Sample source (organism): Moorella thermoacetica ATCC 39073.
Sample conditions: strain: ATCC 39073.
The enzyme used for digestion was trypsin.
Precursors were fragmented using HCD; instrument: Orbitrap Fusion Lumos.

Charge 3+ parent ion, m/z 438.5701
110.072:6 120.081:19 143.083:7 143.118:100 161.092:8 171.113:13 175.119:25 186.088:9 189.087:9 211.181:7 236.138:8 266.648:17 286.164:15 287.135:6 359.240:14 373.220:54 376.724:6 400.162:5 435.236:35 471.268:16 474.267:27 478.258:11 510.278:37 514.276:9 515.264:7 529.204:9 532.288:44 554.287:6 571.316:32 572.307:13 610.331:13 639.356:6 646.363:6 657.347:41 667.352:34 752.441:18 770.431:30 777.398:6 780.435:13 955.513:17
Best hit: GISTGQLFHPTR (prob. 0.99)
Elemental formula: C58H92N18O17
Matched intensity: 51%
Measured neutral mass: 1312.688 Da
Stretches of unproven order: G1-I2, S3-T4, G5-Q6, L7-F8, P10-T11
Ions assigned:
y1 175.119
y3 373.220
y4 510.278
y6 770.431
y8 955.513
y8++ 478.258
b2 171.113
a2 143.118
prec++ 657.347
int(ST-CO) 161.092
int(GQ) 186.088
int(ST) 189.087
int(TGQ) 287.135
immonium H 110.072
immonium F 120.081
Another precursor seems to contribute: GLARPDGLPPYR, charge 3, m/z 437.91; its peaks: y3 435.236, y4 532.288, b6 610.331, b7 667.352, b8 780.435